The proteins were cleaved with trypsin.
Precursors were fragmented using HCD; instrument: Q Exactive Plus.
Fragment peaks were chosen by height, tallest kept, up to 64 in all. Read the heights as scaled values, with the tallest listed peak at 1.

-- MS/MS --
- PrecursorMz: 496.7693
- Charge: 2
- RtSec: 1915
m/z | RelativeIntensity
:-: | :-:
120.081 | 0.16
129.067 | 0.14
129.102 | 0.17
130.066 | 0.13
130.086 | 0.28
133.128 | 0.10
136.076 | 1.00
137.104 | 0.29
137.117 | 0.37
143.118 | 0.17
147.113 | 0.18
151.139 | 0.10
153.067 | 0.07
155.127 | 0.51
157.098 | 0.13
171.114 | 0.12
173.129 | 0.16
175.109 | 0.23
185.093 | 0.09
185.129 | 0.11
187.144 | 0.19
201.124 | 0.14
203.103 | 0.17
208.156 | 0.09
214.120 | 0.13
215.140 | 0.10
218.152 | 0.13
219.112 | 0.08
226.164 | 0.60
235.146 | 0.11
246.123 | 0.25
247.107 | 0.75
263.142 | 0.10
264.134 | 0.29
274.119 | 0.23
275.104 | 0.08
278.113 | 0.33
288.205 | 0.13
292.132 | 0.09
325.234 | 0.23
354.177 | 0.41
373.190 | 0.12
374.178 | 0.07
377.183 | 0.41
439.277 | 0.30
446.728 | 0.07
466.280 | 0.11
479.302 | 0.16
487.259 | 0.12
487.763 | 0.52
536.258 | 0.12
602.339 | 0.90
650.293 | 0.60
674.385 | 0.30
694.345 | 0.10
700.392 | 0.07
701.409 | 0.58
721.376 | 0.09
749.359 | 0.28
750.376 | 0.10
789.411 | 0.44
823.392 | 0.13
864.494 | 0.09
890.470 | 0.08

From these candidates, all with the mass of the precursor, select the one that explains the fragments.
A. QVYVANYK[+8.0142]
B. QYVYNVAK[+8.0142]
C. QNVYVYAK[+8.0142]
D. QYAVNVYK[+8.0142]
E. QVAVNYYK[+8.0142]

It is B, QYVYNVAK[+8.0142]. Series b and y, matched ions: 2 for A, 7 for B, 2 for C, 3 for D and 1 for E.

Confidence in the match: confident, 99%
Assignments:
ion	m/z
y(1)	155.127
y(2)	226.164
y(3)	325.234
y(4)	439.277
y(5)	602.339
y(6)	701.409
b(2)	292.132
y(1)-H2O	137.117
y(2)-H2O	208.156
b(2)-H2O	274.119
b(2)-NH3	275.104
b(3)-H2O	373.190
b(5)-H2O	650.293
b(6)-H2O	749.359
a(2)	264.134
precursor-H2O 2+	487.763
internal VA-CO	143.118
internal VA	171.114
internal NV	214.120
internal YV-CO	235.146
internal YV	263.142
internal YN	278.113
internal VYN	377.183
Imm-Y	136.076